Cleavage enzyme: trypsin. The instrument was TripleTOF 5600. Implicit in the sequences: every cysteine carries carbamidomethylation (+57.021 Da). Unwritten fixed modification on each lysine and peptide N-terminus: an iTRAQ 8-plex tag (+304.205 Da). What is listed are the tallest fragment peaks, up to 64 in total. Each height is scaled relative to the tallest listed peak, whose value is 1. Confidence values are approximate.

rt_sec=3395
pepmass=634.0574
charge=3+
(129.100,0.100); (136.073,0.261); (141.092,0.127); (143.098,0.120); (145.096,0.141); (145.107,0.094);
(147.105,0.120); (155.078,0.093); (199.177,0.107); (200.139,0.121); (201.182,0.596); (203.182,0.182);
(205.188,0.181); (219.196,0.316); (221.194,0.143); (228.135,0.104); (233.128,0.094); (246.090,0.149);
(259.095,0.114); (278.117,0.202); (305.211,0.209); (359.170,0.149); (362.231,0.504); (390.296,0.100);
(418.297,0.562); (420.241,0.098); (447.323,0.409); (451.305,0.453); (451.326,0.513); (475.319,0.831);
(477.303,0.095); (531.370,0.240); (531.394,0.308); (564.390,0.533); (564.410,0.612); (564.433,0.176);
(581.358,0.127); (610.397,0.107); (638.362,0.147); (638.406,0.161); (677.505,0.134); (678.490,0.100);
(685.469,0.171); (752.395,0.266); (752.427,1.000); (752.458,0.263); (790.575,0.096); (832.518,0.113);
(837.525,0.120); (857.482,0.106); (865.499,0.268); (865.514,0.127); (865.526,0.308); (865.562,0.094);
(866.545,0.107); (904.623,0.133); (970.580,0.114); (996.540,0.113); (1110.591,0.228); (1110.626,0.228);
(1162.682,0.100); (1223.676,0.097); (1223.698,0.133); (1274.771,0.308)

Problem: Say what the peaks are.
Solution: imm(Y) = 136.073, tag ion = 305.211, b1 = 362.231, a2 = 447.323, y1 = 451.326, b2 = 475.319, y2 = 564.410, a3 = 610.397, b4 = 752.427, y4 = 790.575, b5 = 865.514, y5 = 904.623, b6 = 996.540, b7 = 1110.591, b8 = 1223.676

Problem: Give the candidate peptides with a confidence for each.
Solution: GIYNLMNLIIK
How sure: near certain, 99%
Alternatives: none

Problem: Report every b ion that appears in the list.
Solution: b1, b2, b4, b5, b6, b7 and b8.